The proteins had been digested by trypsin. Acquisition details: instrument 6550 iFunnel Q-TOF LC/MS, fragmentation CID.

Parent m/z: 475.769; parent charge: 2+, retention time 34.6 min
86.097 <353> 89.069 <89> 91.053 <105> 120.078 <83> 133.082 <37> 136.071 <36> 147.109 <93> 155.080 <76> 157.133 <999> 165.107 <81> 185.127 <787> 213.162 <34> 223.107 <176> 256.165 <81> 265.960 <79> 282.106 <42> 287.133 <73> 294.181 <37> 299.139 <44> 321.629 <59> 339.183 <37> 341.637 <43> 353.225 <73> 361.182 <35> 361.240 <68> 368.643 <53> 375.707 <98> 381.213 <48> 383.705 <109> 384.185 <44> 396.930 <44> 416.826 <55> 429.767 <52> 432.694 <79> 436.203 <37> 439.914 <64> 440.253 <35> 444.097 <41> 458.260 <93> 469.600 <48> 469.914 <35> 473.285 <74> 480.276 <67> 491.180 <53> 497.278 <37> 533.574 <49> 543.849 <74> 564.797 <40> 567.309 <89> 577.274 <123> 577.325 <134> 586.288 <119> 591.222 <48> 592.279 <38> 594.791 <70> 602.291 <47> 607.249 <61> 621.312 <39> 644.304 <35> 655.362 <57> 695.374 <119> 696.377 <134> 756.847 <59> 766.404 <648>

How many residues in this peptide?
Residue count: 9.

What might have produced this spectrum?
AIAQSVSFK (very strong, 99%)

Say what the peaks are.
86.097: immonium L/I; 120.078: immonium F; 157.133: a2; 185.127: b2; 256.165: b3; 287.133: int(AQS); 294.181: y2; 339.183: y6-H2O(2+); 381.213: y3; 383.705: y7(2+); 440.253: y8(2+); 480.276: y4; 567.309: y5; 695.374: y6; 766.404: y7

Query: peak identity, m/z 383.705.
m/z 383.705 is assigned as y7(2+), that is, the last 7 residues (AQSVSFK), charge 2+.

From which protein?
Patellin-3 (L484_008304, W9RNQ0, Morus notabilis), residues 80 to 88.